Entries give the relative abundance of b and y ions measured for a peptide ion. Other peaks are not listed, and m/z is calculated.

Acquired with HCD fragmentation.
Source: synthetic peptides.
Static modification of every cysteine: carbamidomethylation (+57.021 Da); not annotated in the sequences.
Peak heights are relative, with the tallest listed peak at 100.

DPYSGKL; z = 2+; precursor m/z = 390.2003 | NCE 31
	132.102; 27 <y1>
	213.087; 38 <b2>
	260.197; 33 <y2>
	317.218; 32 <y3>
	332.687; 46 <y6++>
	376.150; 8 <b3>
	404.250; 100 <y4>
	520.204; 3 <b5>
	567.314; 68 <y5>
	664.366; 5 <y6>

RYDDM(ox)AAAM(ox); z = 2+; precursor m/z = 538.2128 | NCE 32
	166.053; 100 <y1>
	237.090; 56 <y2>
	308.127; 5 <y3>
	320.172; 1 <b2>
	349.134; 17 <b5++>
	379.165; 2 <y4>
	384.653; 6 <b6++>
	420.171; 3 <b7++>
	435.199; 6 <b3>
	550.226; 25 <b4>
	697.261; 23 <b5>
	768.298; 37 <b6>
	839.335; 44 <b7>
	910.372; 32 <b8>

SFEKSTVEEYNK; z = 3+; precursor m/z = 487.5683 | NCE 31
	147.113; 22 <y1>
	235.108; 30 <b2>
	261.156; 36 <y2>
	364.150; 5 <b3>
	391.190; 3 <y6++>
	424.219; 42 <y3>
	492.245; 6 <b4>
	549.277; 15 <y9++>
	553.262; 44 <y4>
	579.277; 7 <b5>
	613.799; 23 <y10++>
	680.325; 35 <b6>
	682.304; 100 <y5>
	687.333; 10 <y11++>
	779.393; 7 <b7>
	781.373; 17 <y6>
	882.420; 13 <y7>
	969.452; 34 <y8>
	1097.547; 3 <y9>

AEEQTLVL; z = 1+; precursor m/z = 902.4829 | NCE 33
	132.102; 17 <y1>
	201.087; 100 <b2>
	231.170; 18 <y2>
	330.130; 64 <b3>
	458.188; 54 <b4>
	559.236; 73 <b5>
	672.320; 42 <b6>
	771.388; 27 <b7>

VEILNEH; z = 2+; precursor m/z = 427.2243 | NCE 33
	156.077; 100 <y1>
	229.118; 47 <b2>
	285.119; 17 <y2>
	399.162; 31 <y3>
	512.246; 34 <y4>
	625.330; 31 <y5>
	754.373; 12 <y6>

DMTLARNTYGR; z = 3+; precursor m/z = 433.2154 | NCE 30
	175.119; 10 <y1>
	232.140; 2 <y2>
	247.075; 7 <b2>
	383.701; 3 <y6++>
	395.204; 4 <y3>
	419.220; 27 <y7++>
	475.762; 31 <y8++>
	496.251; 4 <y4>
	526.286; 100 <y9++>
	610.294; 5 <y5>

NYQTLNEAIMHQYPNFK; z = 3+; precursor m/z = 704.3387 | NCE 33
	147.113; 28 <y1>
	278.114; 40 <b2>
	294.181; 30 <y2>
	406.172; 30 <b3>
	408.224; 8 <y3>
	467.233; 15 <y7++>
	505.277; 100 <y4>
	507.220; 5 <b4>
	532.753; 14 <y8++>
	589.295; 8 <y9++>
	624.813; 17 <y10++>
	658.309; 4 <b11++>
	668.340; 44 <y5>
	689.335; 16 <y11++>
	746.356; 35 <y12++>
	796.399; 25 <y6>
	802.898; 27 <y13++>
	853.422; 43 <y14++>
	917.451; 18 <y15++>
	933.458; 40 <y7>
	1047.510; 3 <b9>
	1064.498; 43 <y8>
	1177.582; 18 <y9>
	1248.619; 16 <y10>
	1377.662; 10 <y11>
	1491.705; 10 <y12>

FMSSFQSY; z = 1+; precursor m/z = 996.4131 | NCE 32
	182.081; 60 <y1>
	269.113; 20 <y2>
	279.116; 100 <b2>
	366.148; 43 <b3>
	397.172; 25 <y3>
	453.180; 31 <b4>
	600.249; 17 <b5>

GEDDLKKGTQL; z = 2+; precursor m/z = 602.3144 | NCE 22
	187.071; 26 <b2>
	260.160; 13 <y2>
	302.098; 11 <b3>
	417.125; 17 <b4>
	451.769; 36 <y8++>
	509.282; 100 <y9++>
	530.209; 24 <b5>
	536.767; 51 <b10++>
	674.420; 29 <y6>
	786.399; 10 <b7>
	787.504; 14 <y7>
	902.531; 13 <y8>
	944.468; 13 <b9>
	1017.557; 14 <y9>

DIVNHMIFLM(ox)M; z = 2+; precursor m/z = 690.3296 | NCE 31
	150.058; 13 <y1>
	229.118; 16 <b2>
	297.094; 100 <y2>
	328.187; 3 <b3>
	410.178; 18 <y3>
	412.210; 4 <b7++>
	485.744; 12 <b8++>
	557.246; 7 <y4>
	579.289; 24 <b5>
	710.329; 55 <b6>
	823.413; 72 <b7>
	970.482; 86 <b8>
	1083.566; 47 <b9>
	1230.601; 7 <b10>

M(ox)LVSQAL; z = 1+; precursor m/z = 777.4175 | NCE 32
	132.102; 3 <y1>
	203.139; 3 <y2>
	261.127; 69 <b2>
	331.198; 4 <y3>
	360.195; 100 <b3>
	418.230; 5 <y4>
	447.227; 6 <b4>
	517.298; 3 <y5>
	575.286; 5 <b5>
	646.323; 7 <b6>

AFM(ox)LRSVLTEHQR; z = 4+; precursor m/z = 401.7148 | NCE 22
	175.119; 2 <y1>
	219.113; 7 <b2>
	220.622; 5 <y3++>
	303.178; 4 <y2>
	318.170; 2 <b5++>
	335.667; 4 <y5++>
	366.148; 1 <b3>
	375.876; 3 <y9+++>
	392.209; 5 <y6++>
	413.570; 15 <y10+++>
	440.236; 7 <y3>
	462.582; 98 <y11+++>
	485.259; 4 <y8++>
	511.605; 100 <y12+++>
	569.279; 4 <y4>
	619.852; 2 <y10++>
	670.327; 7 <y5>
	783.411; 2 <y6>

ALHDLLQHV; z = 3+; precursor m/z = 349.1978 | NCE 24
	118.086; 5 <y1>
	185.128; 2 <b2>
	219.111; 17 <b4++>
	248.648; 13 <y4++>
	255.145; 57 <y2>
	275.653; 2 <b5++>
	305.190; 1 <y5++>
	322.187; 13 <b3>
	383.204; 46 <y3>
	431.233; 64 <y7++>
	437.214; 100 <b4>
	464.754; 2 <b8++>
	487.775; 72 <y8++>
	496.288; 40 <y4>
	550.298; 97 <b5>
	609.372; 11 <y5>
	663.382; 6 <b6>
	724.399; 30 <y6>
	791.441; 6 <b7>

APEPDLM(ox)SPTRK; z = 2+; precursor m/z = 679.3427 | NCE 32
	147.113; 5 <y1>
	169.097; 43 <b2>
	298.140; 32 <b3>
	303.214; 1 <y2>
	424.737; 7 <y7++>
	482.250; 2 <y8++>
	501.314; 13 <y4>
	510.219; 4 <b5>
	530.776; 100 <y9++>
	588.346; 21 <y5>
	595.298; 7 <y10++>
	606.290; 3 <b11++>
	623.304; 1 <b6>
	643.824; 31 <y11++>
	735.382; 12 <y6>
	848.466; 19 <y7>
	963.493; 9 <y8>
	1060.546; 78 <y9>
	1189.588; 16 <y10>